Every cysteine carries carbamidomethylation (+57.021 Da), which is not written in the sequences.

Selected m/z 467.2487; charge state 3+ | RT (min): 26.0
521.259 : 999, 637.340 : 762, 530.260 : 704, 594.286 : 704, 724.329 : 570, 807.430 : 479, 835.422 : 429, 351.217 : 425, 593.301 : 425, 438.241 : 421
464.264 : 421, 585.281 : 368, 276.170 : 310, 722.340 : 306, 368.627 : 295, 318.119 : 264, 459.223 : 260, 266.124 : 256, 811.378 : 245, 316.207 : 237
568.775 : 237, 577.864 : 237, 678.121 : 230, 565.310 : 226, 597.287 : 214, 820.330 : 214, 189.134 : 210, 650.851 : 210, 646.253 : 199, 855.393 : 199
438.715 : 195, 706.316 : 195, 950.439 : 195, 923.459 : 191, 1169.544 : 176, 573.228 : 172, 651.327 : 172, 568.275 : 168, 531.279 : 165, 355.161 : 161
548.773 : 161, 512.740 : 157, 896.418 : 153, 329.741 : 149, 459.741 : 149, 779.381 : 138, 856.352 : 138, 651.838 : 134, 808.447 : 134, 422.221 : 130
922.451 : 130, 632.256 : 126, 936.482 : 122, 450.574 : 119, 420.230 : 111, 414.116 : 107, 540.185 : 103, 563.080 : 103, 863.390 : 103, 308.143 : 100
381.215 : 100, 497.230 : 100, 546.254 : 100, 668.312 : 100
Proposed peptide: VLGAHSLEEMVSK (near certain, 99%)
Molecular formula: C60H102N16O20S; Theoretical neutral mass: 1398.7177 Da; Precursor error: +4.7 ppm; Bonds covered: 7 of 12; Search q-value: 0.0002; Neutral mass: 1398.724 Da
Assignments:
521.259 : 999 = y9-H2O 2+, 637.340 : 762 = unknown, 530.260 : 704 = y9 2+, 594.286 : 704 = y11 2+, 724.329 : 570 = unknown, 807.430 : 479 = b8, 835.422 : 429 = y7, 351.217 : 425 = unknown, 593.301 : 425 = y5, 438.241 : 421 = unknown
464.264 : 421 = unknown, 585.281 : 368 = y11-H2O 2+, 276.170 : 310 = unknown, 722.340 : 306 = y6, 368.627 : 295 = unknown, 318.119 : 264 = unknown, 459.223 : 260 = unknown, 266.124 : 256 = int GAH, 811.378 : 245 = unknown, 316.207 : 237 = unknown
568.775 : 237 = unknown, 577.864 : 237 = unknown, 678.121 : 230 = unknown, 565.310 : 226 = b6, 597.287 : 214 = unknown, 820.330 : 214 = unknown, 189.134 : 210 = unknown, 650.851 : 210 = unknown, 646.253 : 199 = unknown, 855.393 : 199 = unknown
438.715 : 195 = unknown, 706.316 : 195 = unknown, 950.439 : 195 = unknown, 923.459 : 191 = unknown, 1169.544 : 176 = y11-H2O, 573.228 : 172 = unknown, 651.327 : 172 = unknown, 568.275 : 168 = unknown, 531.279 : 165 = unknown, 355.161 : 161 = unknown
548.773 : 161 = unknown, 512.740 : 157 = unknown, 896.418 : 153 = unknown, 329.741 : 149 = unknown, 459.741 : 149 = b9-H2O 2+, 779.381 : 138 = unknown, 856.352 : 138 = unknown, 651.838 : 134 = unknown, 808.447 : 134 = unknown, 422.221 : 130 = unknown
922.451 : 130 = y8, 632.256 : 126 = unknown, 936.482 : 122 = b9, 450.574 : 119 = unknown, 420.230 : 111 = unknown, 414.116 : 107 = unknown, 540.185 : 103 = unknown, 563.080 : 103 = unknown, 863.390 : 103 = unknown, 308.143 : 100 = unknown
381.215 : 100 = unknown, 497.230 : 100 = unknown, 546.254 : 100 = unknown, 668.312 : 100 = unknown

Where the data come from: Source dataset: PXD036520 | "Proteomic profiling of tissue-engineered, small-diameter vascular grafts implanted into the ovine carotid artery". Biological source: Ovis aries. Cleavage enzyme: trypsin. What were the spectra measured on? timsTOF Pro.